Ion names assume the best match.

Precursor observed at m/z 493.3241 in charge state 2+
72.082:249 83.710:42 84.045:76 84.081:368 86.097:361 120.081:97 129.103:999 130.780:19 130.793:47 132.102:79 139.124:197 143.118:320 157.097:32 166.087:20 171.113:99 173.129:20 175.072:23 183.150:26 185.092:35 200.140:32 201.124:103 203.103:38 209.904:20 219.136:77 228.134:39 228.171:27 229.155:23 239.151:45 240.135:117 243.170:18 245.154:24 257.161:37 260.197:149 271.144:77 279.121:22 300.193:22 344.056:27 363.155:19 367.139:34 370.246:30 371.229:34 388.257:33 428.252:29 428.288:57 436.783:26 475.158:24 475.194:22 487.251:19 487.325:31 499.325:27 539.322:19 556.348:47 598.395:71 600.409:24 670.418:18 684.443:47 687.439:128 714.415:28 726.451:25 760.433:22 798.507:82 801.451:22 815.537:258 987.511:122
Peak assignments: 132.102 y1 +L, 260.197 y2 +K, 388.257 y3 +Q, 487.325 y4 +V, 600.409 y5 +L, 687.439 y6 +S, 815.537 y7 +K, 171.113 b2 +AV, 499.325 b5 +KSL, 598.395 b6 +V, 726.451 b7 +Q, 243.170 y2-NH3, 370.246 y3-H2O, 371.229 y3-NH3, 670.418 y6-NH3, 798.507 y7-NH3, 143.118 a2, 300.193 internal-SLV, 428.252 internal-SLVQ, 428.288 internal-VKSL, 72.082 V immonium, 84.045 Q-NH3 immonium, 84.081 K-NH3 immonium, 86.097 L/I immonium
Possible identities:
* AVKSLVQKL (0.98)
Calculated mass: 984.6332 Da; Error: +0.5 ppm; Explained intensity: 49%; Bond coverage: 7 of 8; Protein: Rho GTPase-activating protein 15 (ARHGAP15, Q53QZ3); Position in protein: 390-398; Precursor neutral mass: 984.634 Da; Stretches of unproven order: A1-V2

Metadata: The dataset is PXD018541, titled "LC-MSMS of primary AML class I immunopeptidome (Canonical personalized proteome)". Sample organism: Homo sapiens. Sample details: material: leukemic blasts; clinical group: acute myeloid leukemia; extract: MHC class I peptides. Which protease was used? None; the peptides were measured undigested. MS/MS acquired on Q Exactive HF.